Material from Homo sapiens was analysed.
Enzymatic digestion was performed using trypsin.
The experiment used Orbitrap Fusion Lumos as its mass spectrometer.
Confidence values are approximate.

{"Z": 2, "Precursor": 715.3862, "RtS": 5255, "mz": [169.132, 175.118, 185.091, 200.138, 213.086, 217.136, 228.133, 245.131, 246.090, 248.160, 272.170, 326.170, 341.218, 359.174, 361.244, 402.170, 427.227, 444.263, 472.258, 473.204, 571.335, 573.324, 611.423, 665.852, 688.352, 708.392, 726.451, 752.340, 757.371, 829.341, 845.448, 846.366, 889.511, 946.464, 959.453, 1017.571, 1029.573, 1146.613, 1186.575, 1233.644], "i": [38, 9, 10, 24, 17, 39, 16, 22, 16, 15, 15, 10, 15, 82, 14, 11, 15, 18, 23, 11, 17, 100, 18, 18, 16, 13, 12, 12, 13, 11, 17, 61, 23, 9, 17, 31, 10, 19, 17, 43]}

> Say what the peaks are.
175.118  y1
272.170  y2
611.423  y5
726.451  y6
889.511  y7
1017.571  y9
1146.613  y10
1233.644  y11
665.852  y12^2
169.132  a2

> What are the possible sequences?
VPSEGAYDIILPR - very strong, 99%

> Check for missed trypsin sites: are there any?
No missed cleavages.

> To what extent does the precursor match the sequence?
We calculate m/z 715.3879, so the error is -2.4 ppm.

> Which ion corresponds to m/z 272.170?
That's y2 at m/z 272.170, in other words the last 2 residues (PR), charge 1+.

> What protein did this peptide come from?
G-protein coupled receptor family C group 5 member C (GPRC5C, Q9NQ84), residues 381 to 393.